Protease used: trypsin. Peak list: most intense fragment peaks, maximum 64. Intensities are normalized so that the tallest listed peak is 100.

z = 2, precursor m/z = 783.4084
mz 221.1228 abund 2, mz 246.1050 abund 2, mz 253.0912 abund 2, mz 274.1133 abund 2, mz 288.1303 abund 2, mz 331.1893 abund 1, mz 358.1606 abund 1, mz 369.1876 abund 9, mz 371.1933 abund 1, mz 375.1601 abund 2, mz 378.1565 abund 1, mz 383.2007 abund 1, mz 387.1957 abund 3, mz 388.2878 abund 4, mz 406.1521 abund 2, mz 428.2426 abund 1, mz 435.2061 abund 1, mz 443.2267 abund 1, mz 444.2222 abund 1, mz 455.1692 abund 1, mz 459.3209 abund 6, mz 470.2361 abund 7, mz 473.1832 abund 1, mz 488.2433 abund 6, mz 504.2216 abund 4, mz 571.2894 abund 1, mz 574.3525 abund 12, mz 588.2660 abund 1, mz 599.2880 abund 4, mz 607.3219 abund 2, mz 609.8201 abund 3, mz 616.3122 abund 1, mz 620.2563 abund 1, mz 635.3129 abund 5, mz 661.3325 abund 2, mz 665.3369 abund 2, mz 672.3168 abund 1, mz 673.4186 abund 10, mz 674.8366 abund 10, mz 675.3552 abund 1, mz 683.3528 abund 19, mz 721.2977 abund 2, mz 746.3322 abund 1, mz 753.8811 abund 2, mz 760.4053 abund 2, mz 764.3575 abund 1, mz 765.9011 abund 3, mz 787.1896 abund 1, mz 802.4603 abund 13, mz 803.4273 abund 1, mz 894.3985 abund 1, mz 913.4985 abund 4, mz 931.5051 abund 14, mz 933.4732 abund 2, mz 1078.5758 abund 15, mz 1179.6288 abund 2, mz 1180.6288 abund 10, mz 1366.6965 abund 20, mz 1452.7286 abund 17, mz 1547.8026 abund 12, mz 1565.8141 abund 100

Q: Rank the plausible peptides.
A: LSWTFEEVDAKLK - 0.99

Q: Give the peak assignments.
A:
y3 +KLK: 388.2878
y4 +A: 459.3209
y5 +D: 574.3525
y6 +V: 673.4186
y7 +E: 802.4603
y8 +E: 931.5051
y9 +F: 1078.5758
y10 +T: 1179.6288
y11++ +W: 683.3528
y12 +S: 1452.7286
b3 +LSW: 387.1957
b4 +T: 488.2433
b5 +F: 635.3129
b6 +E: 764.3575
y8-H2O: 913.4985
y11-NH3++: 674.8366
b3-H2O: 369.1876
b4-H2O: 470.2361
a5: 607.3219
p: 1565.8141
WT internal: 288.1303
EEV internal: 358.1606
EEVD internal: 473.1832

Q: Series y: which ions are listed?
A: y3, y4, y5, y6, y7, y8, y9, y10, y11 and y12.

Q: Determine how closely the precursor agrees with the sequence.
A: Expected m/z 783.4141; deviation -7.3 ppm.

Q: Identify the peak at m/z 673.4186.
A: m/z 673.4186 is labelled y6, which refers to the last 6 residues (VDAKLK), charge 1+.